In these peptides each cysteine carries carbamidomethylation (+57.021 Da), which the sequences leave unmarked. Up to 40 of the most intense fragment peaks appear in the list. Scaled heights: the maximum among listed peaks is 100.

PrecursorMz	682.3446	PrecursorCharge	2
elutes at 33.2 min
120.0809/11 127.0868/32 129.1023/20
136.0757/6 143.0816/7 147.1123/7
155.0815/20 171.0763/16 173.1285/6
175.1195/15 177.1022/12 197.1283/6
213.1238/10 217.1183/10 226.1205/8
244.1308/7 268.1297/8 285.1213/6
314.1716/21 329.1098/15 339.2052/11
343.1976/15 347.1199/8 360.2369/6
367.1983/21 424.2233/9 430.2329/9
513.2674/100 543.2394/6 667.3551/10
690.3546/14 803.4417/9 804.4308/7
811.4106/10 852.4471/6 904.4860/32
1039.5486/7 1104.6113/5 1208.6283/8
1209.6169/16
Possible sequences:
* [+43.0058]-SESITITNDKGR 85%
Modifications: carbamylation on the N-terminus
Calculated monoisotopic mass: 1362.6739 Da
Share of listed intensity explained: 20%
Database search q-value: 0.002
Neutral mass: 1362.675 Da
Order not shown by the fragments: S1-E2, T7-D9, K10-G11
Peak labels: 175.12 is y1, 329.11 is b3-H2O, 347.12 is b3, 360.24 is y3, 543.24 is b5-H2O, 690.35 is y6, 803.44 is y7, 904.49 is y8, 1104.61 is y10

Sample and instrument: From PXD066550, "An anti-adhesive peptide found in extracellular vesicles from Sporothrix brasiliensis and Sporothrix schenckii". Derived from Sporothrix sp. The proteins underwent trypsin digestion. Instrument = Orbitrap Exploris 480; fragmentation = HCD.